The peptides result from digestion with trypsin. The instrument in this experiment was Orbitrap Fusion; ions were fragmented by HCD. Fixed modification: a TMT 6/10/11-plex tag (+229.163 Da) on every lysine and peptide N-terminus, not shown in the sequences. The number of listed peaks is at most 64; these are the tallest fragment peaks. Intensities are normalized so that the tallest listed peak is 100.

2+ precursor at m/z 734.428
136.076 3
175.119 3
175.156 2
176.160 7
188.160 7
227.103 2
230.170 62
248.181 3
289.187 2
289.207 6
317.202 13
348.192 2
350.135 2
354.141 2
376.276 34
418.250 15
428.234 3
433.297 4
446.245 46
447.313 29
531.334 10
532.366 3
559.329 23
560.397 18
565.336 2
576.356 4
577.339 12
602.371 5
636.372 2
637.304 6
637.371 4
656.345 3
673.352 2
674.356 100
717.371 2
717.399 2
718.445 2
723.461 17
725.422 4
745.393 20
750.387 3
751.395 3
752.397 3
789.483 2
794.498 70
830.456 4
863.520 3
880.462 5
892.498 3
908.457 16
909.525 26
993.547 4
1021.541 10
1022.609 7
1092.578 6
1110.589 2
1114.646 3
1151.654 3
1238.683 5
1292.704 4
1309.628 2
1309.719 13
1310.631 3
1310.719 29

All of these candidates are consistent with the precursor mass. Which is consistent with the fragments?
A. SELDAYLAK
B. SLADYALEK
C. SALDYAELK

A, namely SELDAYLAK. b and y ions with a match: 16 for A, 4 for B and 4 for C.

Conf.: very high
Labelled peaks: Y immonium (136.076), whole tag (230.170), a1 (289.207), b1 (317.202), int(AYL) (348.192), int(DAY) (350.135), y1 (376.276), a2 (418.250), b2-H2O (428.234), b2 (446.245), y2 (447.313), a3 (531.334), b3 (559.329), y3 (560.397), b4-H2O (656.345), b4 (674.356), a5 (717.399), y4 (723.461), p-H2O++ (725.422), b5 (745.393), y5 (794.498), a6 (880.462), y6-NH3 (892.498), b6 (908.457), y6 (909.525), a7 (993.547), b7 (1021.541), y7 (1022.609), b8 (1092.578), y8 (1151.654)